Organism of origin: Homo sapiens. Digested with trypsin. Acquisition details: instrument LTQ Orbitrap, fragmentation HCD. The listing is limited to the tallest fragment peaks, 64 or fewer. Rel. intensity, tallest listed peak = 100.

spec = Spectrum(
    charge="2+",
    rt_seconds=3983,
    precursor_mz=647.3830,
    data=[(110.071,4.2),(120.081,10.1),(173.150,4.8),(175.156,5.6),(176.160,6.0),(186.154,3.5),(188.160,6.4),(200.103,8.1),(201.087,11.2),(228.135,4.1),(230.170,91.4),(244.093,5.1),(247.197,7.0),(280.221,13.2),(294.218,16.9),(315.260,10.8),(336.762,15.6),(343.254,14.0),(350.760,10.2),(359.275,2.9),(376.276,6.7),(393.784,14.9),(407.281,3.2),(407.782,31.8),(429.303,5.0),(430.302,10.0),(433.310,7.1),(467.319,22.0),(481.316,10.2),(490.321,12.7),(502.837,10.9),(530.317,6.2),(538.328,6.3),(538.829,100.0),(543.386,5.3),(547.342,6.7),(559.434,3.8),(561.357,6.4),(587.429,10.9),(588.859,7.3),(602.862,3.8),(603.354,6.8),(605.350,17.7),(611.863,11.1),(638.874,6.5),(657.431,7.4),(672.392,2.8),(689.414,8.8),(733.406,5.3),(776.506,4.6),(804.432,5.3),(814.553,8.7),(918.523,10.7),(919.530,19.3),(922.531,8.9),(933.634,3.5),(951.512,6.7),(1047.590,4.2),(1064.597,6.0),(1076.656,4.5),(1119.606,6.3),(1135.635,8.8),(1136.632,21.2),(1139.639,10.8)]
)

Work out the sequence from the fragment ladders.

The precursor has m/z 647.3830 and charge 2+, which gives a neutral mass of 1292.751 Da.

Take water plus a proton (19.018) as the start and read the y series from the C-terminus:
y1 376.276: +357.258 = K(+229.16)
y3 561.357: +185.081 = possibly A + N, or G + Q
y4 689.414: +128.057 = Q
y6 951.512: +262.098 = possibly D + F, or M + M
From the last y ion to the whole peptide (MH+): 342.25 = L/I with the terminal +229.16

With a proton (1.007) as the starting point, the b ladder from the N-terminus reads:
b1 343.254: +342.247 = L/I with the terminal +229.16
b2 490.321: +147.067 = F
b3 605.350: +115.029 = D
b4 733.406: +128.056 = Q
End of the b ladder to MH+ - H2O: 542.34 = a stretch of undetermined residues

So far the sequence reads [+229.1629]-LFDQ<gap 185.081>K[+229.1629], with masses in place of the unread parts. Any L could be I.

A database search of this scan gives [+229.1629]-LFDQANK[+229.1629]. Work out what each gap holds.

185.081: AN, 185.080 by calculation
Peptide mass: 1292.749 Da (calculated).

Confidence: 0.99
Peak identities: 120.081 -> imm(F), 230.170 -> whole tag, 315.260 -> a1, 343.254 -> b1, 376.276 -> y1, 490.321 -> b2, 561.357 -> y3, 605.350 -> b3, 638.874 -> precursor-NH3++, 672.392 -> y4-NH3, 689.414 -> y4, 733.406 -> b4, 951.512 -> y6